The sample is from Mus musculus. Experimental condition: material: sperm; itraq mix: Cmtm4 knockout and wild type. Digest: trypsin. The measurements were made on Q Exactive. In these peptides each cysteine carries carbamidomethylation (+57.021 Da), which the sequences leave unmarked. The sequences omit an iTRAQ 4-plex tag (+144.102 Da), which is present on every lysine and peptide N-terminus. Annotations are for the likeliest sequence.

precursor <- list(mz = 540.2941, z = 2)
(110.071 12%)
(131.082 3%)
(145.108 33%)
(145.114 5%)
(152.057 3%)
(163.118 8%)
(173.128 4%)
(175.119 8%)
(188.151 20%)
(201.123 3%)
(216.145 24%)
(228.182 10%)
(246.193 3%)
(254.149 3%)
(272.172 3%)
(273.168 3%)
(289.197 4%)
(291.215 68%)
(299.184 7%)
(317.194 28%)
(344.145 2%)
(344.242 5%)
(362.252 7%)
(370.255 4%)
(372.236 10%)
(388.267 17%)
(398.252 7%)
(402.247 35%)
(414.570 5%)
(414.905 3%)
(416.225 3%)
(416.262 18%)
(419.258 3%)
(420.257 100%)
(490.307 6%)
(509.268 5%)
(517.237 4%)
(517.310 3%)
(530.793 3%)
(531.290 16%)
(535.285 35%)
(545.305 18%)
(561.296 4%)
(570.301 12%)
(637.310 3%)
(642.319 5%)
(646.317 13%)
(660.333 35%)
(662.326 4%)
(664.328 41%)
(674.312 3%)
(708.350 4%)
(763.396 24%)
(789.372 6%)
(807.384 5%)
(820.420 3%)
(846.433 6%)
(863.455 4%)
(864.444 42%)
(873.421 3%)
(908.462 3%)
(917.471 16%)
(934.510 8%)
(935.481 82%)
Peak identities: y1+ +K 291.22; y2+ +E 420.26; y3+ +D 535.29; y4+ +E 664.33; y5+ +V 763.40; y6+ +T 864.44; b1+ +A 216.15; b2+ +T 317.19; b3+ +V 416.26; b4+ +E 545.31; b5+ +D 660.33; b6+ +E 789.37; y2-H2O+ 402.25; y4-H2O+ 646.32; y6-H2O+ 846.43; b2-H2O+ 299.18; b3-H2O+ 398.25; b5-H2O+ 642.32; a1+ 188.15; a2+ 289.20; a3+ 388.27; a4+ 517.31; p-H2O++ 531.29; int TV-CO 173.13; int TV 201.12; int VED 344.15; cleaved tag 145.11
Best candidate: ATVEDEK (99%)
Formula: C40[13C]6H78N10[15N]2O17 | Matched intensity: 69% | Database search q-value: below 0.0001 | Protein: Heat shock cognate 71 kDa protein (Hspa8, P63017) | Taxon: Mus musculus | Measured neutral mass: 1078.574 Da | Order taken from the database: none